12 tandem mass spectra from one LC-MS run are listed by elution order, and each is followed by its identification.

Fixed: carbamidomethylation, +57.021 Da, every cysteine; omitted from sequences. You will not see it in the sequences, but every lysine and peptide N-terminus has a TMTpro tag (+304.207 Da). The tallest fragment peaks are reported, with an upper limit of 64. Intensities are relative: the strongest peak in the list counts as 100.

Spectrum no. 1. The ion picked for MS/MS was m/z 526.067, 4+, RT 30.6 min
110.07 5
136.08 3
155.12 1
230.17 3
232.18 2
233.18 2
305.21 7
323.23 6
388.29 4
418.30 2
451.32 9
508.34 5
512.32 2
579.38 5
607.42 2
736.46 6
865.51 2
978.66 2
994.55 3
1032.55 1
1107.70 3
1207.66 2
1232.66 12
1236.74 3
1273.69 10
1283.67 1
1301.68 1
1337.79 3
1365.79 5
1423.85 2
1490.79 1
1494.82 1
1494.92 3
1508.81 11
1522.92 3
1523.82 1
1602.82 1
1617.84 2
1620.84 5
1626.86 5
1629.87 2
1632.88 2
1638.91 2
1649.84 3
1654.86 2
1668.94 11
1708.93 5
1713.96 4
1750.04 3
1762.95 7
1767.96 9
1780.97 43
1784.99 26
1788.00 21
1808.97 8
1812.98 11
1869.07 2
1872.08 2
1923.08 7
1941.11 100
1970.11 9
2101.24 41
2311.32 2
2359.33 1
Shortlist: {"LQKEEEERK": "90%"}
Precursor neutral mass: 2100.239 Da | Stretches of unproven order: Q2-K3
Matched peaks:
2101.24	p
451.32	y1
305.21	intact tag
736.46	y3
1365.79	b6
994.55	y5
1236.74	b5
1107.70	b4
1337.79	a6
418.30	b1
978.66	b3
607.42	y2
865.51	y4
1494.82	b7

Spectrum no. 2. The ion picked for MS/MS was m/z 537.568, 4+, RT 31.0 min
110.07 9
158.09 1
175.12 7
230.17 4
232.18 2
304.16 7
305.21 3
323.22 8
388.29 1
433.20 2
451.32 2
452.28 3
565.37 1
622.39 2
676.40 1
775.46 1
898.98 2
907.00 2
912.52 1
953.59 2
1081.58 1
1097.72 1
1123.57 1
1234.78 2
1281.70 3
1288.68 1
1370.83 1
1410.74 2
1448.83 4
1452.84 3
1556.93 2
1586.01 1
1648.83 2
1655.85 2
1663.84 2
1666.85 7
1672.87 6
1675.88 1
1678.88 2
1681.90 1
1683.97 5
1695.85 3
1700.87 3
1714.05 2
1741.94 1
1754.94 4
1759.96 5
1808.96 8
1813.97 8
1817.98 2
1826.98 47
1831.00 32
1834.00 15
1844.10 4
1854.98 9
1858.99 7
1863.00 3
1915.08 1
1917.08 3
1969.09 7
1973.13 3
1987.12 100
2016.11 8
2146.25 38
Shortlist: {"KESLSKEEER": "90%"}
Precursor neutral mass: 2146.243 Da | Stretches of unproven order: S5-K6
Matched peaks:
175.12	y1
304.16	y2
1844.10	b8
305.21	intact tag
1973.13	b9
1281.70	y8
433.20	y3
1410.74	y9
953.59	b3
1586.01	b6
1081.58	y6
158.09	y1-NH3

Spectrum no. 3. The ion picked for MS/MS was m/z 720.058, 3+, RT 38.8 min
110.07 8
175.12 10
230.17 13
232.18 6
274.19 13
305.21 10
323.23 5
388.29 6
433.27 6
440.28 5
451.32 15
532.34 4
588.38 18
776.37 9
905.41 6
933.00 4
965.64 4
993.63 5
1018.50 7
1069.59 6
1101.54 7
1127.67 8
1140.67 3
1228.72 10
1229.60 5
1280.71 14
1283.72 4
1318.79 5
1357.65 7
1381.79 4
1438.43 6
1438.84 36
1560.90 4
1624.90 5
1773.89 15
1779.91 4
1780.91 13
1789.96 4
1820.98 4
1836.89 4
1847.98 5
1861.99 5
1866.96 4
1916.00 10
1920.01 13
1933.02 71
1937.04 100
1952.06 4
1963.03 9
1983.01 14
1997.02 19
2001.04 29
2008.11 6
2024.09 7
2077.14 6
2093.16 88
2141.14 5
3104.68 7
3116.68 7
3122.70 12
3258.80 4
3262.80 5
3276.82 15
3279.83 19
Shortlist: {"KQQM(+15.99)LENQMEVR": "90%"}
Precursor neutral mass: 2157.152 Da | Stretches of unproven order: K1-Q3, N7-Q8, M9-E10
Matched peaks:
274.19	y2
305.21	intact tag
175.12	y1
776.37	y6
1357.65	y11-CH4SO
1018.50	y8
1101.54	y9-CH4SO
905.41	y7
1318.79	b6-CH4SO
993.63	b3
1624.90	b8
1229.60	y10-CH4SO
1866.96	b10-H2O
965.64	a3
1820.98	b10-CH4SO
1560.90	b8-CH4SO
1140.67	b4

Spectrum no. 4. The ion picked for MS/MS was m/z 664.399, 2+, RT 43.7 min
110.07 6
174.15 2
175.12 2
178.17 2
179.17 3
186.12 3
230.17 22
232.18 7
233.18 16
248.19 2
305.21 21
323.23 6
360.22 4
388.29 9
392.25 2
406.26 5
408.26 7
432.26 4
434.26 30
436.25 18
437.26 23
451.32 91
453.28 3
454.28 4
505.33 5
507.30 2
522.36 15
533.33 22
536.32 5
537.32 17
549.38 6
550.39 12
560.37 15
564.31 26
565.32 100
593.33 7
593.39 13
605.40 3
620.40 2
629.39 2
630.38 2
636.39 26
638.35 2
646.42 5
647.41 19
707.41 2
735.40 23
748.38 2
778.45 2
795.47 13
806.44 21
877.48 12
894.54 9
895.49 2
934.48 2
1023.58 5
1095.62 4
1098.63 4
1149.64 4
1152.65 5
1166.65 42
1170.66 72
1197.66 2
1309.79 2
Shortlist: {"EVMAAAK": "98%"}
Precursor neutral mass: 1326.783 Da | Stretches of unproven order: M3-A4
Matched peaks:
451.32	y1
434.26	b1
735.40	b4
533.33	b2
305.21	intact tag
806.44	b5
647.41	y4-NH3
522.36	y2
593.39	y3
795.47	y5
877.48	b6
894.54	y6
505.33	a2
646.42	y4-H2O
406.26	a1
778.45	y5-NH3
707.41	a4

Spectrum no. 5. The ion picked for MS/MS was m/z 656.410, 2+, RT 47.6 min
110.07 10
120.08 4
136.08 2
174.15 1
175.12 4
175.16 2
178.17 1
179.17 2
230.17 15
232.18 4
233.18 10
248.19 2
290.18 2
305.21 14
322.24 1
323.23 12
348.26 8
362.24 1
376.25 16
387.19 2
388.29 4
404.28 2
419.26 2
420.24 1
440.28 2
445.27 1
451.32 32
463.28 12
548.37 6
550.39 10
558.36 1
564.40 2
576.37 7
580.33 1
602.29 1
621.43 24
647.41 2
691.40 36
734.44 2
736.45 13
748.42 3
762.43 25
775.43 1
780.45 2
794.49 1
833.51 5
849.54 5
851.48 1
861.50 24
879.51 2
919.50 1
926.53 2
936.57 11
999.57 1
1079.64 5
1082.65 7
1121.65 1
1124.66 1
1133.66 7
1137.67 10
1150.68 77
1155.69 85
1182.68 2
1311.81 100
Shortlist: {"ASIDAVK": "99%"}
Precursor neutral mass: 1310.805 Da | Stretches of unproven order: none
Matched peaks:
1311.81	p
691.40	b4
451.32	y1
762.43	b5
861.50	b6
621.43	y3
376.25	b1
305.21	intact tag
736.45	y4
463.28	b2
936.57	y6
550.39	y2
348.26	a1
576.37	b3
548.37	a3
833.51	a6
849.54	y5
647.41	p-H2O 2+
734.44	a5
387.19	internal-SIDA
558.36	b3-H2O
445.27	b2-H2O

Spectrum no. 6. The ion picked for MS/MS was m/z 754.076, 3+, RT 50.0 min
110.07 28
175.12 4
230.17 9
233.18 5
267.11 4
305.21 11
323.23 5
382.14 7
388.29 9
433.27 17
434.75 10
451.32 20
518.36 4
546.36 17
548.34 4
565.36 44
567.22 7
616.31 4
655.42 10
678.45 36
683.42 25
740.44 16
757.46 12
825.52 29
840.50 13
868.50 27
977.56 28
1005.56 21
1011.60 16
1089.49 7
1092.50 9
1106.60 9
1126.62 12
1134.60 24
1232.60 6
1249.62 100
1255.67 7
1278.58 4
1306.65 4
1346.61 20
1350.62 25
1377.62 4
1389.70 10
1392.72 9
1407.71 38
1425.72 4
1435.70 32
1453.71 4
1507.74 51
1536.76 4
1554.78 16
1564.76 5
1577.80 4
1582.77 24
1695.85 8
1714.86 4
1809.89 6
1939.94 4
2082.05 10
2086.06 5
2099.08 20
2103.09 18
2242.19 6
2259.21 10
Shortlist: {"QLHGQHEDWFINK": "99%"}
Precursor neutral mass: 2259.206 Da | Stretches of unproven order: none
Matched peaks:
1249.62	b8
565.36	y2
1407.71	a9
678.45	y3
1435.70	b9
825.52	y4
977.56	a6
110.07	immonium H
868.50	b5
683.42	b3
1582.77	b10
1134.60	b7
1005.56	b6
451.32	y1
546.36	b2
433.27	b1
740.44	b4
1011.60	y5
1554.78	a10
840.50	a5
1126.62	y6
305.21	intact tag
655.42	a3
434.75	b5 2+
1106.60	a7
1392.72	y8
1695.85	b11
1255.67	y7
382.14	internal-HED
1809.89	b12
1232.60	b8-NH3
1564.76	b10-H2O
1714.86	y11
1577.80	y10
616.31	b8-H2O 2+
267.11	internal-HE
518.36	a2
548.34	y2-NH3

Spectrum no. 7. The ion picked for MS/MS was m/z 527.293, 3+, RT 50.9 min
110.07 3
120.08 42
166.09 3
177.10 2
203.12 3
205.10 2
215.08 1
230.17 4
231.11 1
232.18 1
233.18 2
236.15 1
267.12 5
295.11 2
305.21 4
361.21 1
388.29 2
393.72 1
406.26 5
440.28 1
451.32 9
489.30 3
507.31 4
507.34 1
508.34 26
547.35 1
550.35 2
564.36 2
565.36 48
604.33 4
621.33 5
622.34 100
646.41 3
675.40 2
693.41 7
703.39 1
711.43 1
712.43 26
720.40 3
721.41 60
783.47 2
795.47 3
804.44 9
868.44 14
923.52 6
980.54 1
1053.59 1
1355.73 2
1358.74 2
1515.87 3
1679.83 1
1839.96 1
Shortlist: {"TTDVM(+15.99)FGGK": "99%"}
Precursor neutral mass: 1578.857 Da | Stretches of unproven order: none
Matched peaks:
622.34	b3
721.41	b4
565.36	y3
120.08	immonium F
712.43	y4
508.34	y2
868.44	b5
451.32	y1
804.44	b5-CH4SO
693.41	a4
406.26	b1
267.12	internal-M(+15.99)F-CO
305.21	intact tag
604.33	b3-H2O
507.31	b2
795.47	y5-CH4SO
489.30	b2-H2O
205.10	internal-FG
295.11	internal-M(+15.99)F
177.10	internal-FG-CO
703.39	b4-H2O

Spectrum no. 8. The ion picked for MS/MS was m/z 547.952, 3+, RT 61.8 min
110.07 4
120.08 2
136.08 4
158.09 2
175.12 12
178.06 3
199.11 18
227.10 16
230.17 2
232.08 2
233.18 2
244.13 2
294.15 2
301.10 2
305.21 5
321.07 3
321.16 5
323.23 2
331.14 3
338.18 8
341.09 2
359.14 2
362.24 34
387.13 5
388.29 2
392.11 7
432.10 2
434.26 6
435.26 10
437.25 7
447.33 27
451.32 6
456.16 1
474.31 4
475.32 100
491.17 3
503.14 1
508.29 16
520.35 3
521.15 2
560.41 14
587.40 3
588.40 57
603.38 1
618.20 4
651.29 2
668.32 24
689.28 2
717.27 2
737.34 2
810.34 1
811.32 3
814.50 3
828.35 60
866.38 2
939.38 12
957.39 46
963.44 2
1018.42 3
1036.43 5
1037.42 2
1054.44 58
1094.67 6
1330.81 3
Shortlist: {"GLIPECCAVYR": "99%"}
Precursor neutral mass: 1640.834 Da | Stretches of unproven order: none
Matched peaks:
475.32	b2
828.35	y6
1054.44	y8
588.40	b3
957.39	y7
362.24	b1
447.33	a2
668.32	y5
199.11	internal-PE-CO
227.10	internal-PE
508.29	y4
560.41	a3
939.38	y7-H2O
175.12	y1
338.18	y2
437.25	y3
392.11	internal-CCA
321.16	y2-NH3
387.13	internal-PEC
1036.43	y8-H2O
305.21	intact tag
618.20	internal-PECCA
136.08	immonium Y
814.50	b5
811.32	y6-NH3
331.14	internal-CAV
491.17	internal-CCAV
321.07	internal-CC
1037.42	y8-NH3
232.08	internal-CA
651.29	y5-NH3
717.27	internal-PECCAV
158.09	y1-NH3
521.15	internal-ECCA

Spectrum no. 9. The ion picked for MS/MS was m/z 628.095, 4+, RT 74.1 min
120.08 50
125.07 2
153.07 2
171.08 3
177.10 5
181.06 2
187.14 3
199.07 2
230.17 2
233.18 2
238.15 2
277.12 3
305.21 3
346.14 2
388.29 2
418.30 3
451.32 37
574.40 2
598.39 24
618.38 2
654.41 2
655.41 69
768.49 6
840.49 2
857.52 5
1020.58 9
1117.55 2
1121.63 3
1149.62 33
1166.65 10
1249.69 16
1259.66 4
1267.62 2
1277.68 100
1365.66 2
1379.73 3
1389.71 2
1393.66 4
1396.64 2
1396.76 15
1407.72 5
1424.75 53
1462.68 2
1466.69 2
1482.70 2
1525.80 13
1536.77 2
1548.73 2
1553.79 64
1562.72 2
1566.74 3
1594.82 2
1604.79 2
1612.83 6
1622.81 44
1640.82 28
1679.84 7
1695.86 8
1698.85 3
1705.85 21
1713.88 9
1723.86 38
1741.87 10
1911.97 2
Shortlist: {"IRPGEYEQFESTIGFK": "99%"}
Precursor neutral mass: 2508.351 Da | Stretches of unproven order: P3-E5
Matched peaks:
1277.68	b8
655.41	y3
1553.79	b10
1424.75	b9
120.08	immonium F
1622.81	b11-H2O
1723.86	b12-H2O
451.32	y1
1149.62	b7
1640.82	b11
598.39	y2
1249.69	a8
1396.76	a9
1525.80	a10
1741.87	b12
1713.88	a12
1020.58	b6
768.49	y4
1612.83	a11
1407.72	b9-NH3
857.52	b5
1259.66	b8-H2O
1121.63	a7
277.12	internal-FE
305.21	intact tag
418.30	b1
1536.77	b10-NH3
574.40	b2
1911.97	b14
840.49	b5-NH3

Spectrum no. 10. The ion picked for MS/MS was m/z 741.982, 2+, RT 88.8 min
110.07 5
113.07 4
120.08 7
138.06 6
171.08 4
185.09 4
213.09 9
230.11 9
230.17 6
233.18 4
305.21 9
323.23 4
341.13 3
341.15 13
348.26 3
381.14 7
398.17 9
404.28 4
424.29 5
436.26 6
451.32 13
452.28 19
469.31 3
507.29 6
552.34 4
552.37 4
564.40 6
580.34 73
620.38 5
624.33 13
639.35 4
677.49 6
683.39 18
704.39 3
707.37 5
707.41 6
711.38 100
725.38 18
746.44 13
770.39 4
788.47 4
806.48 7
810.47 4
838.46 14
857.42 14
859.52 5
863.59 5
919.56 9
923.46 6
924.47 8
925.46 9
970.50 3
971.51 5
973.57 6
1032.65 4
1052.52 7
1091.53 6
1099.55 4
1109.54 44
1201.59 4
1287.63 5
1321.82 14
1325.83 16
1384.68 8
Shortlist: {"MALSVLLK": "90%"}
Precursor neutral mass: 1481.949 Da | Stretches of unproven order: none
Matched peaks:
451.32	y1
305.21	intact tag
919.56	b6
806.48	b5
677.49	y3
564.40	y2
436.26	b1
507.29	b2
707.41	b4
620.38	b3
863.59	y5
1032.65	b7
788.47	b5-H2O

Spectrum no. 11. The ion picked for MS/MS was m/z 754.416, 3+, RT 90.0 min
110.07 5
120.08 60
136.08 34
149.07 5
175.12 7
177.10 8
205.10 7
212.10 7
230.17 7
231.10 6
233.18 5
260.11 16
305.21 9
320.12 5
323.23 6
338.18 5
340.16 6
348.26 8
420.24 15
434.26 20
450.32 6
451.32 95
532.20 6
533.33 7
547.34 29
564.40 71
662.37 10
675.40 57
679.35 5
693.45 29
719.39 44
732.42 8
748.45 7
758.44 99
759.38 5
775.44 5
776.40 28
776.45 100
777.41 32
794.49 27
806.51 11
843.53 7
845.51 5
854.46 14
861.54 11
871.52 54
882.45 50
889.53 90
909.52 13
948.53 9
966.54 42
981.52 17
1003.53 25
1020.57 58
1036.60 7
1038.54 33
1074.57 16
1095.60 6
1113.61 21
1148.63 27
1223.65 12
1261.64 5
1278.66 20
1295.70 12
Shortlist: {"EIQTLMQFGDTEIK": "99%"}
Precursor neutral mass: 2260.226 Da | Stretches of unproven order: none
Matched peaks:
776.45	b4
758.44	b4-H2O
451.32	y1
889.53	b5
564.40	y2
120.08	immonium F
1020.57	b6
675.40	b3
871.52	b5-H2O
966.54	y6
547.34	b2
693.45	y3
1148.63	b7
794.49	y4
1113.61	y7
434.26	b1
260.11	internal-MQ
909.52	y5
1295.70	b8
861.54	a5
948.53	y6-H2O
305.21	intact tag
177.10	internal-FG-CO
205.10	internal-FG
748.45	a4
231.10	internal-TE
1095.60	y7-H2O
320.12	internal-FGD

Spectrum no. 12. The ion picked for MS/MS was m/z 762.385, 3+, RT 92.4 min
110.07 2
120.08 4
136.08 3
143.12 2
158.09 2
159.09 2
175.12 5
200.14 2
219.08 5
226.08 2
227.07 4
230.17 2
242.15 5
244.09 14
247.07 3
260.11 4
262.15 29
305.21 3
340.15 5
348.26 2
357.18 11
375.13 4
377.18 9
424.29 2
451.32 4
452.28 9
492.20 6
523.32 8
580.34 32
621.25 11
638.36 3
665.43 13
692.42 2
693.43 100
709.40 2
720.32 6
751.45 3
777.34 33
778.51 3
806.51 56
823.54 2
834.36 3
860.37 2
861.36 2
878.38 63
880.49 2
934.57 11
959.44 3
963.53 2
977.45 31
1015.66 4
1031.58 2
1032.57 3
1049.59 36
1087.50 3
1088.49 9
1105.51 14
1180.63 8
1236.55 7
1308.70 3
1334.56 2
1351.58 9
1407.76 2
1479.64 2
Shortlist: {"FAGLLQDMQVTGVEDDSR": "99%"}
Precursor neutral mass: 2284.133 Da | Stretches of unproven order: none
Matched peaks:
693.43	b4
878.38	y8
806.51	b5
1049.59	b7
777.34	y7
580.34	b3
977.45	y9
262.15	y2
1105.51	y10
244.09	internal-QD
665.43	a4
934.57	b6
357.18	internal-LQD
621.25	y5
452.28	b1
377.18	y3
1088.49	y10-NH3
1351.58	y12
523.32	b2
1180.63	b8
1236.55	y11
720.32	y6
492.20	y4
242.15	internal-LQ
175.12	y1
219.08	internal-DM-CO
260.11	internal-MQ
120.08	immonium F
375.13	internal-QDM
778.51	a5
305.21	intact tag
1032.57	b7-NH3
1087.50	y10-H2O
959.44	y9-H2O
1308.70	b9
247.07	internal-DM
1479.64	y13
860.37	y8-H2O
861.36	y8-NH3
1031.58	b7-H2O
1334.56	y12-NH3
1407.76	b10
424.29	a1
158.09	y1-NH3

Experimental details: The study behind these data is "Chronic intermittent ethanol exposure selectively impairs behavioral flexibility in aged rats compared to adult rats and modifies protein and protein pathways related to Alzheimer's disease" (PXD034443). The sample was obtained from Rattus norvegicus. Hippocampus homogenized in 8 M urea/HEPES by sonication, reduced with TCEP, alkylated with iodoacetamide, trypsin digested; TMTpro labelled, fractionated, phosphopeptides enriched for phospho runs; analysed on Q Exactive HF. Sample conditions: material: hippocampus; time: aged (70 weeks old at start); tmt mix: ethanol gavage and water gavage rats; fraction: 4. Protein digestion was performed with trypsin. Acquired on Q Exactive HF.